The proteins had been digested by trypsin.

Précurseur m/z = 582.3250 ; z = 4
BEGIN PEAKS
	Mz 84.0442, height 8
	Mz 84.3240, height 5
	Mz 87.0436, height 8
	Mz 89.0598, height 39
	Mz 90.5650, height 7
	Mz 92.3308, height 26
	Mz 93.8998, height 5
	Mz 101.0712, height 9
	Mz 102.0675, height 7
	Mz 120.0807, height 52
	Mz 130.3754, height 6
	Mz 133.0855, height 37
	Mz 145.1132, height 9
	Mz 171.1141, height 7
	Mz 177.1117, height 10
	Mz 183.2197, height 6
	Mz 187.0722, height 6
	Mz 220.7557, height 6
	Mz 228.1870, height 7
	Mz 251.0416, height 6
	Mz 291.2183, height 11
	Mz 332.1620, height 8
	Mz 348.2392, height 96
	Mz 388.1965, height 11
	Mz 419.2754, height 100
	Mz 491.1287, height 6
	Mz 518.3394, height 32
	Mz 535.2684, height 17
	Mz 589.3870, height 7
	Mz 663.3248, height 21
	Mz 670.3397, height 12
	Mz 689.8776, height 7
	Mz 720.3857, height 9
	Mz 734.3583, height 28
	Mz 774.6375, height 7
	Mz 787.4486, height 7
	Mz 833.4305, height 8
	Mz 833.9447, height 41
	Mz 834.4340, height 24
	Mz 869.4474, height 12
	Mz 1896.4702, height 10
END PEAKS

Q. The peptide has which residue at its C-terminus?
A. Lysine, K.

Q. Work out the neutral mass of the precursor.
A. Using (m/z − 1.00728) × 4, the mass is 2325.271 Da.

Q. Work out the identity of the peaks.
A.
y1	291.2183
y2	348.2392
y3	419.2754
y4	518.3394
y5	589.3870
b3	388.1965
b4	535.2684
b5	663.3248
b6	734.3583
b10++	670.3397
b13++	833.9447
b14++	869.4474
int(AV)	171.1141
int(AD)	187.0722
Imm-Q-NH3	84.0442
Imm-Q	101.0712
Imm-F	120.0807

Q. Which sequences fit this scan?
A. [iTRAQ4plex]-DAGFQAFADK[iTRAQ4plex]VLDAAVAGK[iTRAQ4plex]
Conf.: 0.99